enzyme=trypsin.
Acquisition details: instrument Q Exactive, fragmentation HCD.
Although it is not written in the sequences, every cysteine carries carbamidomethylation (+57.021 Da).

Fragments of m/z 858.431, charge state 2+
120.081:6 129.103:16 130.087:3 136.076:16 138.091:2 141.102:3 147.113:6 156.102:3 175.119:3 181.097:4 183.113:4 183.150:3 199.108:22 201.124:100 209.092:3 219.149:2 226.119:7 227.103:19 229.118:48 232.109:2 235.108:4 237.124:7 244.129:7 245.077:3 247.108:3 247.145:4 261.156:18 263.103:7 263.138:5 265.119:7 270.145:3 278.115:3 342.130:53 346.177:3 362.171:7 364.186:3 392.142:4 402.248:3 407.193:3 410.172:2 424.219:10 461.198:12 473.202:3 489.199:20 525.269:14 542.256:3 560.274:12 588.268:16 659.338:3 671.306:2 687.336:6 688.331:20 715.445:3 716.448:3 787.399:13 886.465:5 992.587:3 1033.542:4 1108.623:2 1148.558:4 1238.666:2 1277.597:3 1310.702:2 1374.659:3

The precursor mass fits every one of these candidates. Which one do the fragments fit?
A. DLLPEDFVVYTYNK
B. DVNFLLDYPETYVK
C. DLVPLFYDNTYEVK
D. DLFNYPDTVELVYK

A fits best.

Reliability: 99%
Fragment ions:
* 147.113 = y1
* 261.156 = y2
* 424.219 = y3
* 525.269 = y4
* 688.331 = y5
* 787.399 = y6
* 886.465 = y7
* 1033.542 = y8
* 1148.558 = y9
* 1277.597 = y10
* 1374.659 = y11
* 229.118 = b2
* 129.103 = y1-H2O
* 130.087 = y1-NH3
* 244.129 = y2-NH3
* 407.193 = y3-NH3
* 671.306 = y5-NH3
* 201.124 = a2
* 199.108 = int. PE-CO
* 209.092 = int. PE-H2O
* 219.149 = int. FV-CO
* 227.103 = int. PE
* 235.108 = int. DF-CO
* 237.124 = int. YT-CO
* 245.077 = int. ED
* 247.108 = int. YT-H2O
* 247.145 = int. FV
* 263.103 = int. DF
* 263.138 = int. VY
* 265.119 = int. YT
* 278.115 = int. YN
* 342.130 = int. PED
* 346.177 = int. VYT-H2O
* 362.171 = int. DFV
* 364.186 = int. VYT
* 489.199 = int. PEDF
* 588.268 = int. PEDFV
* 687.336 = int. PEDFVV
* 120.081 = immonium F
* 136.076 = immonium Y